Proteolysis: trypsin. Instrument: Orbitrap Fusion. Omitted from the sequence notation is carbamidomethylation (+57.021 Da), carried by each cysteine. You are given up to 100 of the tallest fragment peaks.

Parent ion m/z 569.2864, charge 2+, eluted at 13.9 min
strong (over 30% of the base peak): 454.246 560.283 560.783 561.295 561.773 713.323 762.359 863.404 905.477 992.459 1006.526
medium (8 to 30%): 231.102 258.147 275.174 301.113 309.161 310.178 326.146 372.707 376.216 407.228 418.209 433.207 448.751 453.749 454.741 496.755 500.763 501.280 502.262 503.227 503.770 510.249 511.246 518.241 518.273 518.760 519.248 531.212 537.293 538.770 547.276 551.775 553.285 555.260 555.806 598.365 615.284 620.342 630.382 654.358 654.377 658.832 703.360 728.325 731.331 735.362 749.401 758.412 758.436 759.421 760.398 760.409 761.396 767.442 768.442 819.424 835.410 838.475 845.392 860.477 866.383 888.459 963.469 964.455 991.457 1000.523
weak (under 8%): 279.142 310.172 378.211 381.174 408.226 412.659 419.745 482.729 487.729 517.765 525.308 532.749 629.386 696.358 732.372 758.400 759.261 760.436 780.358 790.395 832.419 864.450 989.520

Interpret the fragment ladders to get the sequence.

The precursor at m/z 569.2864 with charge 2+ has a neutral mass of 1136.558 Da.

y-ion ladder, read starting at the C-terminus, from H2O plus a proton (19.018):
y2 275.174: +256.156 = tentatively K + Q, order unknown
y3 376.216: +101.042 = T
y5 620.342: +244.126 = tentatively F + P, or L/I + M, order unknown
y7 905.477: +285.135 = tentatively E + R, or V + W, order unknown
y8 1006.526: +101.049 = T
Final y -> MH+: 131.04 = M

b ions, from the N-terminus, starting at a proton (1.007):
b ion 518.241: +517.234 = a stretch of undetermined residues
b ion 615.284: +97.043 = P
b ion 762.359: +147.075 = F
b ion 863.404: +101.045 = T
b ion 991.457: +128.053 = Q
Gap from the last b ion to MH+ - H2O: 128.10 = K

The steps fix MT[gap 285.135]PFTQK, where a mass stands for residues that they leave open.

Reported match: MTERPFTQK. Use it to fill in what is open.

- ER: calculated 285.144, observed 285.135
Calculated mass 1136.565 Da; observed 1136.558 Da.

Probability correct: 0.99
Peak identities: 560.783 = precursor-NH3^2 | 560.283 = precursor-H2O^2 | 863.404 = b7 | 905.477 = y7 | 1006.526 = y8 | 762.359 = b6 | 991.457 = b8 | 759.421 = y6-NH3 | 845.392 = b7-H2O | 835.410 = a7 | 275.174 = y2 | 615.284 = b5 | 963.469 = a8 | 258.147 = y2-NH3 | 620.342 = y5 | 376.216 = y3 | 888.459 = y7-NH3 | 503.770 = y8^2 | 518.241 = b4 | 758.436 = y6-H2O | 989.520 = y8-NH3 | 487.729 = b8-NH3^2